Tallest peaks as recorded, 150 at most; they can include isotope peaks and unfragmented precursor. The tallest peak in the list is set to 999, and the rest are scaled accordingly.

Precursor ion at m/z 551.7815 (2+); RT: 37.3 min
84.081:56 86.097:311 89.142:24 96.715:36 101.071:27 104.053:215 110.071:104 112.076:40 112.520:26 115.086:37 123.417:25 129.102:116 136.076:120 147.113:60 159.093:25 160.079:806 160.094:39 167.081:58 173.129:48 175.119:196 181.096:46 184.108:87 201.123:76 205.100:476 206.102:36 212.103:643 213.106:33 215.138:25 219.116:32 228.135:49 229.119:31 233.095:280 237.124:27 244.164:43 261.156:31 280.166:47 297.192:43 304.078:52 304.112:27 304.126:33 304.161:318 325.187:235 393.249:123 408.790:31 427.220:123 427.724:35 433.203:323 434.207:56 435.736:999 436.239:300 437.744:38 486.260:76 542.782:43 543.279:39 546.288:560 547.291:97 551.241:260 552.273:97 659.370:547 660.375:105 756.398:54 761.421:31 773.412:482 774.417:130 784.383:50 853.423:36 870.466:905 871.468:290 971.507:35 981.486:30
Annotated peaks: 175.119 = y1, 304.161 = y2, 433.203 = y3, 546.288 = y4, 659.370 = y5, 773.412 = y6, 870.466 = y7, 435.736 = y7^2+, 971.507 = y8, 486.260 = y8^2+, 233.095 = b2, 427.220 = y7-NH3^2+, 205.100 = a2, 184.108 = int(PN-CO), 212.103 = int(PN), 228.135 = int(NI), 325.187 = int(PNI), 86.097 = immonium L/I, 104.053 = immonium M, 206.102 = a2 iso1, 213.106 = int(PN) iso1, 427.724 = y7-NH3^2+ iso1, 434.207 = y3 iso1, 436.239 = y7^2+ iso1, 547.291 = y4 iso1, 660.375 = y5 iso1, 774.417 = y6 iso1, 871.468 = y7 iso1
Shortlist:
* MTPNIIEER: confident, 99%
Modifications: none
Molecular formula: C46H79N13O16S
Explained intensity: 73%
Backbone bonds with an ion: 8 of 8
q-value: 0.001
Observed mass: 1101.548 Da
Termini: one end was not made by the enzyme
Order not fixed by the main ion series: none

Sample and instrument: The sample was sourced from Maribacter sp. MAR_2009_72. Sample conditions: strain: MAR_2009_72 (DSM 29384); material: cells; medium: HaHa_100V with 0.3 g/L casamino acids; treatment: galactose; dose: 2 g/L; time: harvest at OD600 0.25. Digestion was done with trypsin. MS instrument: Q Exactive HF | fragmentation: HCD.